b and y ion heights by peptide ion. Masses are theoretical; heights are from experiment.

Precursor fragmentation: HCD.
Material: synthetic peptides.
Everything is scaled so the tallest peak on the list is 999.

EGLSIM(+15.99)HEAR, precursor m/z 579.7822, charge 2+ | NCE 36
175.12 ... 444 [y1]
187.07 ... 597 [b2]
246.16 ... 737 [y2]
300.16 ... 213 [b3]
330.15 ... 234 [y5^2]
375.20 ... 414 [y3]
386.69 ... 113 [y6^2]
387.19 ... 155 [b4]
430.21 ... 350 [y7^2]
486.75 ... 84 [y8^2]
512.26 ... 999 [y4]
515.26 ... 151 [y9^2]
659.29 ... 731 [y5]
772.38 ... 196 [y6]
859.41 ... 557 [y7]
913.41 ... 31 [b8]

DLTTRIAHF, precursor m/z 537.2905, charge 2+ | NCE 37
166.09 ... 478 [y1]
229.12 ... 174 [b2]
303.15 ... 294 [y2]
330.17 ... 24 [b3]
374.18 ... 55 [y3]
423.24 ... 88 [y7^2]
454.75 ... 61 [b8^2]
479.78 ... 66 [y8^2]
487.27 ... 23 [y4]
587.31 ... 293 [b5]
643.37 ... 36 [y5]
700.40 ... 197 [b6]
744.42 ... 292 [y6]
771.44 ... 999 [b7]
845.46 ... 591 [y7]
908.49 ... 90 [b8]

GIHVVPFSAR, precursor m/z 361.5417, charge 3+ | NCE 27
167.10 ... 23 [y3^2]
175.12 ... 211 [y1]
246.16 ... 126 [y2]
289.16 ... 214 [y5^2]
302.18 ... 154 [b6^2]
308.17 ... 263 [b3]
333.19 ... 999 [y3]
407.24 ... 361 [b4]
480.26 ... 493 [y4]
506.31 ... 332 [b5]
577.31 ... 296 [y5]
603.36 ... 39 [b6]

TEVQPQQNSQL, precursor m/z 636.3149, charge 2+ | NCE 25
132.10 ... 47 [y1]
231.10 ... 735 [b2]
260.16 ... 105 [y2]
330.17 ... 447 [b3]
347.19 ... 195 [y3]
458.22 ... 611 [b4]
461.24 ... 66 [y4]
589.29 ... 95 [y5]
717.35 ... 20 [y6]
811.39 ... 124 [b7]
814.41 ... 999 [y7]
925.44 ... 94 [b8]
942.46 ... 65 [y8]
1012.47 ... 90 [b9]
1041.53 ... 7 [y9]
1140.53 ... 34 [b10]

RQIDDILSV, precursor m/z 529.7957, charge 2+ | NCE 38
118.09 ... 125 [y1]
205.12 ... 311 [y2]
285.17 ... 17 [b2]
318.20 ... 13 [y3]
398.25 ... 23 [b3]
513.28 ... 108 [b4]
628.30 ... 999 [b5]
741.39 ... 405 [b6]
854.47 ... 143 [b7]
941.51 ... 16 [b8]

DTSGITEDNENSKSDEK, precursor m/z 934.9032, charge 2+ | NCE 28
147.11 ... 102 [y1]
217.08 ... 92 [b2]
276.16 ... 215 [y2]
361.14 ... 291 [b4]
391.18 ... 76 [y3]
474.22 ... 248 [b5]
478.21 ... 166 [y4]
575.27 ... 80 [b6]
693.34 ... 185 [y6]
698.30 ... 300 [y12^2]
754.84 ... 94 [y13^2]
783.35 ... 285 [y14^2]
807.38 ... 91 [y7]
826.87 ... 410 [y15^2]
877.39 ... 235 [y16^2]
1050.47 ... 285 [y9]
1165.50 ... 370 [y10]
1294.54 ... 384 [y11]
1395.59 ... 999 [y12]
1565.69 ... 82 [y14]
1593.65 ... 173 [b15]
1722.69 ... 96 [b16]

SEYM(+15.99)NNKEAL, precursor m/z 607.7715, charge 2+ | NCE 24
132.10 ... 430 [y1]
203.14 ... 771 [y2]
217.08 ... 670 [b2]
380.15 ... 198 [b3]
499.73 ... 999 [y8^2]
506.71 ... 452 [b8^2]
542.22 ... 670 [b9^2]
688.36 ... 334 [y6]
835.40 ... 355 [y7]
998.46 ... 585 [y8]
1012.40 ... 729 [b8]
1083.44 ... 439 [b9]

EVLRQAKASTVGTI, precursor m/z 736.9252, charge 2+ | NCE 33
132.10 ... 190 [y1]
229.12 ... 340 [b2]
233.15 ... 464 [y2]
290.17 ... 158 [y3]
342.20 ... 48 [b3]
389.24 ... 140 [y4]
413.25 ... 35 [b7^2]
448.77 ... 206 [b8^2]
490.29 ... 131 [y5]
492.29 ... 153 [b9^2]
498.30 ... 463 [b4]
542.81 ... 192 [b10^2]
566.33 ... 70 [y11^2]
577.32 ... 82 [y6]
592.34 ... 333 [b11^2]
620.85 ... 147 [b12^2]
622.87 ... 85 [y12^2]
626.36 ... 268 [b5]
648.36 ... 136 [y7]
671.38 ... 361 [b13^2]
672.40 ... 92 [y13^2]
697.40 ... 999 [b6]
776.45 ... 110 [y8]
825.49 ... 811 [b7]
847.49 ... 45 [y9]
896.53 ... 575 [b8]
983.56 ... 424 [b9]
1084.61 ... 314 [b10]
1183.68 ... 239 [b11]
1240.70 ... 195 [b12]

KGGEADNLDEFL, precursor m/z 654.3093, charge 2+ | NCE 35
132.10 ... 369 [y1]
186.12 ... 18 [b2]
243.15 ... 22 [b3]
279.17 ... 817 [y2]
336.65 ... 26 [b7^2]
372.19 ... 103 [b4]
393.19 ... 48 [b8^2]
443.22 ... 137 [b5]
450.71 ... 40 [b9^2]
558.25 ... 273 [b6]
672.29 ... 509 [b7]
785.38 ... 416 [b8]
900.41 ... 737 [b9]
1029.45 ... 999 [b10]
1176.52 ... 123 [b11]

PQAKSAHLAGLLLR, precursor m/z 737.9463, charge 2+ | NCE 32
175.12 ... 362 [y1]
226.12 ... 764 [b2]
297.16 ... 460 [b3]
401.29 ... 82 [y3]
425.25 ... 113 [b4]
512.28 ... 50 [b5]
525.82 ... 63 [y10^2]
571.39 ... 123 [y5]
583.32 ... 69 [b6]
589.87 ... 157 [y11^2]
594.35 ... 45 [b12^2]
625.39 ... 443 [y12^2]
642.43 ... 346 [y6]
689.42 ... 130 [y13^2]
755.51 ... 388 [y7]
833.46 ... 130 [b8]
892.57 ... 559 [y8]
963.61 ... 380 [y9]
1050.64 ... 999 [y10]
1074.61 ... 61 [b11]
1178.74 ... 353 [y11]
1187.69 ... 50 [b12]
1249.77 ... 589 [y12]
1300.77 ... 43 [b13]
1377.83 ... 42 [y13]

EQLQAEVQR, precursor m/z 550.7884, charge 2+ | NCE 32
175.12 ... 160 [y1]
258.11 ... 391 [b2]
266.15 ... 1 [y4^2]
303.18 ... 179 [y2]
365.70 ... 23 [y6^2]
371.19 ... 52 [b3]
402.25 ... 296 [y3]
422.24 ... 30 [y7^2]
486.27 ... 3 [y8^2]
499.25 ... 5 [b4]
531.29 ... 373 [y4]
570.29 ... 7 [b5]
602.33 ... 999 [y5]
699.33 ... 2 [b6]
730.38 ... 639 [y6]
843.47 ... 585 [y7]
971.53 ... 3 [y8]